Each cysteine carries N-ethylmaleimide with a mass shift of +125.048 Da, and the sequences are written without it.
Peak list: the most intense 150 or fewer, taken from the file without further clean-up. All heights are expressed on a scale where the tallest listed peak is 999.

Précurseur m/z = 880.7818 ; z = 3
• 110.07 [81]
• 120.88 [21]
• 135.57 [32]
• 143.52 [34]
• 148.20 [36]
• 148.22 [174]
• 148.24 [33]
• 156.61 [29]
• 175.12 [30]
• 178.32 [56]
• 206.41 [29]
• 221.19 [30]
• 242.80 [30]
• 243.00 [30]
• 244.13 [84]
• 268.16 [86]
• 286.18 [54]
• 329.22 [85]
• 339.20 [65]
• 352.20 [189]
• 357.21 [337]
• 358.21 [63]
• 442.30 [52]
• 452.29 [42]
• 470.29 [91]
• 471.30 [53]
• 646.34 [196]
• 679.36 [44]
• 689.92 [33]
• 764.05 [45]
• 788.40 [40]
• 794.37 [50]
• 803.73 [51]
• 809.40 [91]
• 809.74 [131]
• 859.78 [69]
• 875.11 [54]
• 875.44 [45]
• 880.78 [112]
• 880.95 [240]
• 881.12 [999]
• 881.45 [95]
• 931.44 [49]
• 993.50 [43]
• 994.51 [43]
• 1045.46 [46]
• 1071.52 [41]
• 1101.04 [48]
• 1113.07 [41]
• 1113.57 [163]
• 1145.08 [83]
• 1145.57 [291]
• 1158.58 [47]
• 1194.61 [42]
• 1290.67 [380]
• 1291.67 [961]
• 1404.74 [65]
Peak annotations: 110.07 (Imm-H); 175.12 (y1); 352.20 (b3); 679.36 (y6); 794.37 (y7); 809.40 (y22+++); 809.74 (y22+++ 13C); 875.11 (p-NH3+++); 880.78 (p+++); 931.44 (y8); 1045.46 (y9); 1071.52 (b9); 1113.07 (y21-CH4SO++); 1145.08 (y21++); 1158.58 (y10)
Likeliest peptide: TLHPM(ox)TQFVIGVAALNHDSQFAAR
Est. probability: 90%
PTMs: oxidation on M5
Error: -1.6 ppm
Share of listed intensity explained: 17%
Bond coverage: 9 of 23
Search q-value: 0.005
Measured neutral mass: 2639.324 Da
Order not shown by the fragments: T1-L2, P4-V9, I10-A14, S19-A23
Probably co-isolated: ITAALPTVQYAIDQGAK/2 at m/z 880.48, with 286.18 (b3); 357.21 (b4); 470.29 (b5); 993.50 (y9); 1290.67 (y12)

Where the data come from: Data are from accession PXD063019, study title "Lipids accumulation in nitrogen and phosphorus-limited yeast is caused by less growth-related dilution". Species in the dataset: Yarrowia lipolytica and Rhodotorula toruloides. Sample conditions: strain: IFO0880; material: cells; method: label-free data-dependent acquisition, Orbitrap Fusion Lumos. Digestion of the proteins employed trypsin. Acquired with HCD fragmentation.